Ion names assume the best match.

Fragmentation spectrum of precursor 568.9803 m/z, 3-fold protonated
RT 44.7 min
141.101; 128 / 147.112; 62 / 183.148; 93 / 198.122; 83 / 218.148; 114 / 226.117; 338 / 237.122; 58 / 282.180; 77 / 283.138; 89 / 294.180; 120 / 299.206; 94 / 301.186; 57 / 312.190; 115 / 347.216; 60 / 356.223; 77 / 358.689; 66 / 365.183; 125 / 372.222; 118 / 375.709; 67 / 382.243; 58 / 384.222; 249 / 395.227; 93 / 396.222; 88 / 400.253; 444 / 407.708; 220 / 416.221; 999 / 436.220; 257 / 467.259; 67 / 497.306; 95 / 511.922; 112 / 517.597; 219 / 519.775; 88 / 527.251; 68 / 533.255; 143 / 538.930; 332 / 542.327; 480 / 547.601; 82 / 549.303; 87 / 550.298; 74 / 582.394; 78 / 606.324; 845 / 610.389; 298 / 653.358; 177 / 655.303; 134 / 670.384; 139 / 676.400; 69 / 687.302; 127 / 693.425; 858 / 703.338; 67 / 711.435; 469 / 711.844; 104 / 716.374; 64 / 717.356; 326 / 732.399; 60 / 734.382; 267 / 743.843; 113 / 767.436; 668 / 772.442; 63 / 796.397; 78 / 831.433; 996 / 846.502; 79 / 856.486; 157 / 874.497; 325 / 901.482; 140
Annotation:
y1	147.112
y2	218.148
y3	365.183
y4	436.220
y5	549.303
y6	606.324
y7	734.382
y8	831.433
y8++	416.221
b2	299.206
b3	400.253
b4	497.306
b5	610.389
b6	711.435
b6++	356.223
b7	874.497
y3-CH4SO	301.186
y4-CH4SO	372.222
y6-CH4SO	542.327
y7-CH4SO	670.384
y7-NH3	717.356
y8-CH4SO	767.436
y8-CH4SO++	384.222
y8-NH3++	407.708
b2-NH3	282.180
b2-H2O++	141.101
b3-H2O	382.243
b6-H2O	693.425
b6-H2O++	347.216
b7-H2O	856.486
a5	582.394
a7	846.502
internal-PQ-CO	198.122
internal-PQ	226.117
internal-PQG	283.138
internal-LTP-H2O	294.180
internal-LTP	312.190
internal-PQGL	396.222
internal-PQGLA	467.259
Candidate: K(+57.02)LTPITYPQGLAM(+15.99)AK [45%] or (+57.02)-KLTPITYPQGLAM(+15.99)AK [30%] or something else [25%]
Precursor neutral mass: 1703.919 Da

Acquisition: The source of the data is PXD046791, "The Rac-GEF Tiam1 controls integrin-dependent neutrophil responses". Organism(s): Mus musculus. Sample details: material: neutrophils; treatment: fMLP; bait GST-Rac1-G15A; extract: GST-Rac1-G15A pull-down, high-pH reversed-phase fractions. The digestion used trypsin. Note that the data were acquired on Orbitrap Fusion Lumos with HCD fragmentation.